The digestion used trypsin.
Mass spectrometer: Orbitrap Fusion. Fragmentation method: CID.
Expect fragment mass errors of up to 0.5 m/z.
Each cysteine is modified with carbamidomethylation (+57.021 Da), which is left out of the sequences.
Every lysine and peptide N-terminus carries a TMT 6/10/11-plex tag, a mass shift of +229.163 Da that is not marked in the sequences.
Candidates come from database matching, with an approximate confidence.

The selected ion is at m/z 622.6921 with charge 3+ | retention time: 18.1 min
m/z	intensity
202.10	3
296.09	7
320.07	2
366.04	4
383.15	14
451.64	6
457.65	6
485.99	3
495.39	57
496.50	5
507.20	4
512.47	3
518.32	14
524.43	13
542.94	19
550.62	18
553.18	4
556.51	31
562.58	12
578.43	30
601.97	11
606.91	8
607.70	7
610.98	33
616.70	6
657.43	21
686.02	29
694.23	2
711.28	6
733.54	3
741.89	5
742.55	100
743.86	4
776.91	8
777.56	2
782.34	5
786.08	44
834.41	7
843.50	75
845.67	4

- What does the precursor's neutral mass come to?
  1865.054 Da [(m/z − 1.00728) × 3].

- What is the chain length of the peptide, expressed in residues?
  Length: 15 residues.

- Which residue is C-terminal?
  Y, tyrosine.

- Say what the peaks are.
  {"742.55": "b12^2", "786.08": "b13^2", "578.43": "b8^2", "686.02": "b11^2", "657.43": "b10^2", "542.94": "b7^2", "383.15": "y3", "606.91": "b9^2", "296.09": "y2", "711.28": "y7", "782.34": "y8", "553.18": "y5", "366.04": "y3-17"}

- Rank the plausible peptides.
  KGGVNVAAGTGISNY
Conf.: 0.99

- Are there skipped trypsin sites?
  1, C-terminal to K1.

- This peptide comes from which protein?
  Pyruvate dehydrogenase E1 component (aceE, P0AFG9), residues 46 to 60.